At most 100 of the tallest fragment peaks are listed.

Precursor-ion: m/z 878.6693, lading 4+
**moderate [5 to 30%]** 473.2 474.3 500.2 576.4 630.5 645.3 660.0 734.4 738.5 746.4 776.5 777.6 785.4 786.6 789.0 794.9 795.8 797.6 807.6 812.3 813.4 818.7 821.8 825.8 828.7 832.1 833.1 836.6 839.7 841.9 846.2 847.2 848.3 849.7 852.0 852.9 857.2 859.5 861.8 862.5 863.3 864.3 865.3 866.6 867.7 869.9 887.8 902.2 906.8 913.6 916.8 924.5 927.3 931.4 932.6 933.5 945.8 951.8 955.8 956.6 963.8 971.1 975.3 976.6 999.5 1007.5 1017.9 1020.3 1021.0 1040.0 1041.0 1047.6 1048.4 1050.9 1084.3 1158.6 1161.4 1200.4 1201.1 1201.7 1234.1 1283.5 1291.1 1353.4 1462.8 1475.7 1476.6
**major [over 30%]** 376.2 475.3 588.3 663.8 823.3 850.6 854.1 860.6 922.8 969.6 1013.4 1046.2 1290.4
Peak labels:
376.2 → y1 +K(+229.16)
475.3 → y2 +V
588.3 → y3 +L
746.4 → y5 +SA
932.6 → y6 +W
1283.5 → y19++
859.5 → b4
860.6 → b11++
1234.1 → b17++
1290.4 → b18++ +I
1462.8 → b21++ +WSA
854.1 → p-H3PO4++++
933.5 → y6 M+1
Proposed sequence: (+229.16)-SNK(+229.16)ASNFDS(+79.97)DDEMDENEIWSALVK(+229.16)
Match probability: 0.75
Other contenders: (+229.16)-SNK(+229.16)AS(+79.97)NFDSDDEMDENEIWSALVK(+229.16), probability 0.20
Positional isomers that this scan does not fully resolve.
Species: Saccharomyces cerevisiae
Neutral mass: 3510.648 Da

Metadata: Derived from Saccharomyces cerevisiae. Conditions of this sample: run type: fraction series; method: TMT 2-plex, multinotch SPS-MS3, Orbitrap Fusion; fraction: super-fraction 4. Fragment m/z values are accurate only to about 0.5.